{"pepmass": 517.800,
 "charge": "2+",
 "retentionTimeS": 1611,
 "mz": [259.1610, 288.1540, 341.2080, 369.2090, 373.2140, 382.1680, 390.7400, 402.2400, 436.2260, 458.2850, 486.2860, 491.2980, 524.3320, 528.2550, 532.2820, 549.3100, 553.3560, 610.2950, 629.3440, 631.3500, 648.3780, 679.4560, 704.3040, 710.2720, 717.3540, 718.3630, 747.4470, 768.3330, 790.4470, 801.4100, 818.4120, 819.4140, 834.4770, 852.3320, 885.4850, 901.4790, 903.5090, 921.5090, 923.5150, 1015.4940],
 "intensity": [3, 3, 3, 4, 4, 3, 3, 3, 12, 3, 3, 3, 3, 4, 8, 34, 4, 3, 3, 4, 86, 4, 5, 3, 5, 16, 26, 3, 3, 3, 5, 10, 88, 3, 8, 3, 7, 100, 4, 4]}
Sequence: ISSVVIFNR, 99%
Formula: C47H79N13O13; Backbone bonds with an ion: 6 of 8; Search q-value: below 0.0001; Source protein: Clp R domain-containing protein (PDIGIT_LOCUS9570, A0A9W4XPY2); Protein positions: 785-793; Residues the ladder does not order: F7-R9
Explained peaks: 288.1540 b3, 369.2090 b4-18, 436.2260 y3, 486.2860 b5, 532.2820 y4-17, 549.3100 y4, 631.3500 y5-17, 648.3780 y5, 747.4470 y6, 834.4770 y7, 921.5090 y8

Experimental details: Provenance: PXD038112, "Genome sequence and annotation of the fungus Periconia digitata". Derived from Periconia digitata. The sample: strain: Y3 (CNCM I-4278); material: mycelium. Peptides were produced with trypsin as the protease. The experiment used timsTOF Pro as its mass spectrometer.